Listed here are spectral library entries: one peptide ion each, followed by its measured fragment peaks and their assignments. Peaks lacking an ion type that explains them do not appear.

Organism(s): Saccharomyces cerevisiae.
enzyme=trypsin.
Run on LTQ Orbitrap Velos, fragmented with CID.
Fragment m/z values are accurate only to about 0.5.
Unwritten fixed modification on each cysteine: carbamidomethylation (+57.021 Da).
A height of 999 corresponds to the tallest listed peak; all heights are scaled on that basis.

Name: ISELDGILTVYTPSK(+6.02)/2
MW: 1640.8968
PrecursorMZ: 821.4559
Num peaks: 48
312.3 66 b3-18
330.3 58 b3
337.3 280 y3
420.4 41 y4-18
438.4 324 y4
443.3 47 b4
540.3 46 b5-18
558.3 95 b5
583.4 127 y5-18
587.4 52 a6
597.3 217 b6-18
601.4 340 y5
602.4 52 y5+i
615.4 111 b6
682.5 42 y6-18
683.5 47 y6-17
700.5 328 y6
701.5 66 y6+i
710.5 148 b7-18
711.6 44 b7-18+i
728.5 228 b7
729.5 55 b7+i
783.6 79 y7-18
784.6 50 y7-18+i
841.6 73 b8
896.7 81 y8-18
914.7 999 y8
915.7 290 y8+i
924.6 43 b9-18
942.7 50 b9
1023.8 151 b10-18
1024.8 42 b10-18+i
1027.8 79 y9
1041.7 49 b10
1042.7 37 b10+i
1084.7 274 y10
1085.8 94 y10+i
1186.8 112 b11-18
1187.8 46 b11-18+i
1199.7 187 y11
1200.8 88 y11+i
1204.8 81 b11
1205.8 70 b11+i
1287.8 43 b12-18
1288.8 42 b12-18+i
1305.8 42 b12
1312.9 65 y12
1313.9 35 y12+i
Assignment confidence: high

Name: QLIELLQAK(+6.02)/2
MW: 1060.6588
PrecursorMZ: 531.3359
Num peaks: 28
214.2 125 a2
224.2 784 y2
242.2 186 b2
334.4 167 y3-18
335.3 195 y3-17
337.4 181 b3-18
338.3 328 b3-17
352.4 375 y3
353.4 40 y3+i
355.4 140 b3
410.9 209 y7(2+)
448.4 43 y4-17
465.4 879 y4
467.3 412 y8(2+) or b4-17
484.3 51 b4
578.5 913 y5
579.4 355 y5+i
580.4 416 b5-17
581.4 86 b5-17+i
689.5 60 y6-18
692.5 133 b6-18
693.6 197 b6-17
694.5 67 b6-17+i
707.6 968 y6
708.6 192 y6+i
820.7 999 y7
821.6 287 y7+i
891.7 138 b8-18
Assignment confidence: high

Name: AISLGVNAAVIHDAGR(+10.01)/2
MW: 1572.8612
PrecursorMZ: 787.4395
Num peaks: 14
313.3 211 y3
428.4 238 y4
565.4 999 y5
566.4 214 y5+i
652.0 309 y13(2+)
655.4 293 b7
678.5 572 y6
695.6 299 y14(2+) or b15(2+)
848.7 331 y8
849.7 225 y8+i
919.7 244 y9
1009.9 138 b11
1033.8 587 y10
1034.8 259 y10+i
Assignment confidence: high

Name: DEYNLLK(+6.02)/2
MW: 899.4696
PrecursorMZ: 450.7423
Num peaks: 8
153.2 111 y1
217.1 520 a2
245.1 537 b2
266.3 115 y2
379.3 215 y3
493.4 208 y4
656.5 999 y5
657.5 203 y5+i
Assignment confidence: high

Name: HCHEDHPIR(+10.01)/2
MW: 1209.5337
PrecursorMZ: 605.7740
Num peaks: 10
298.2 176 b2 or y2
395.4 164 y3
532.3 999 y4
533.4 203 y4+i
537.5 147 y8(2+)
546.3 142 b4-18
679.4 390 b5
680.3 136 b5+i
776.6 107 y6
816.5 87 b6
Assignment confidence: fairly high